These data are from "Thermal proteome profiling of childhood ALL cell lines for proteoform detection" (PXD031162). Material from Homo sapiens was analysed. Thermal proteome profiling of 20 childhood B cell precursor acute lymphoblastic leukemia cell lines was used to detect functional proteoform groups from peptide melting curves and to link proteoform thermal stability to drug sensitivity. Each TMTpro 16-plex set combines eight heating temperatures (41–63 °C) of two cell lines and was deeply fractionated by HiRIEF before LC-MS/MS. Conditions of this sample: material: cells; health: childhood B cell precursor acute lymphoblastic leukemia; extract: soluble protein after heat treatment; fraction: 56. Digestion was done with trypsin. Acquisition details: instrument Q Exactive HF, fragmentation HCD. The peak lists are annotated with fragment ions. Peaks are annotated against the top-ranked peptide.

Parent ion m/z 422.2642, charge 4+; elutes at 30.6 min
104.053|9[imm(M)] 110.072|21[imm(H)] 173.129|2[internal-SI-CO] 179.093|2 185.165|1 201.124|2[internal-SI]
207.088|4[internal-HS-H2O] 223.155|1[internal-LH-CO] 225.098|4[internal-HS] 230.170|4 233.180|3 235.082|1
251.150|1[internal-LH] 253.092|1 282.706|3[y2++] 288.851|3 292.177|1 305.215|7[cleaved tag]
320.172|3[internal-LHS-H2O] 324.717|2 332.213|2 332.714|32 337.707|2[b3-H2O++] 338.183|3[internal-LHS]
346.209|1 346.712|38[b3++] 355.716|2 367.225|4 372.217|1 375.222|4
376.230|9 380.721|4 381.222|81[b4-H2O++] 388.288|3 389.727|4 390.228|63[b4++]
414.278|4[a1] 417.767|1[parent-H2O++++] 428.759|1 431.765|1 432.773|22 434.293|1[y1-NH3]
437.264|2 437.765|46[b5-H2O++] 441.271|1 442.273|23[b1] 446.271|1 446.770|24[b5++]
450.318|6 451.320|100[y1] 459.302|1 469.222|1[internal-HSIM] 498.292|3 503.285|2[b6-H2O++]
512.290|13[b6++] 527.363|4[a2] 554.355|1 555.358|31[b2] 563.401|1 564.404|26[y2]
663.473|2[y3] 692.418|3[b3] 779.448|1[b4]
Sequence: (tmtpro)-HLHSIMVLK(tmtpro) (confidence 99%)
Modifications: a TMTpro tag on the N-terminus and a TMTpro tag on K9 | Precursor mass error: -1.8 ppm | Share of listed intensity explained: 81% | Measured neutral mass: 1685.028 Da | Residues the ladder does not order: none